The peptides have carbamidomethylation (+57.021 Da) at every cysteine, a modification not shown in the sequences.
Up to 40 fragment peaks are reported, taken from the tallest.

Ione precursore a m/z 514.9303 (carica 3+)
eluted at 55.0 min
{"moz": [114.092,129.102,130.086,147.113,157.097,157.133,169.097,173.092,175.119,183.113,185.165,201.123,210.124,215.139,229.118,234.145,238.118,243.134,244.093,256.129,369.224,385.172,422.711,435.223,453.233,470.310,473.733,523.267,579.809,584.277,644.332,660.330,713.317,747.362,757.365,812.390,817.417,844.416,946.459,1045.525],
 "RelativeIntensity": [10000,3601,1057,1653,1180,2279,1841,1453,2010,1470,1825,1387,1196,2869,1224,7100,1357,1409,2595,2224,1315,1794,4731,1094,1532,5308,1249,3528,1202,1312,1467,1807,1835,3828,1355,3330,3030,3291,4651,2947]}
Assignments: 114.092 is a1, 234.145 is y2, 946.459 is y8, 129.102 is y1-H2O, 523.267 is y9(2+), 817.417 is y7, 1045.525 is y9, 215.139 is internal EI-CO, 244.093 is internal NE, 256.129 is b2, 385.172 is b3, 147.113 is y1, 644.332 is y11(2+), 243.134 is internal EI, 201.123 is internal VE-CO, 238.118 is b2-H2O, 473.733 is y8(2+), 229.118 is internal VE, 579.809 is y10(2+), 130.086 is y1-NH3
Putative peptide: (ac)-VNEIVETNRPDSK
Confidence: favoured, 80%
Measured neutral mass: 1541.769 Da

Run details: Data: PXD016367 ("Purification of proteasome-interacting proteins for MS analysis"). The material is from Homo sapiens. Conditions of this sample: strain: HCT116; material: cells; genotype: PSMD6-EGFP-3xFLAG knock-in (homozygous); treatment: formaldehyde cross-linking 0.2%; extract: anti-FLAG pull-down, FLAG peptide elution. Protein digestion was performed with trypsin. For these measurements the instrument was Q Exactive and fragmentation was done by HCD.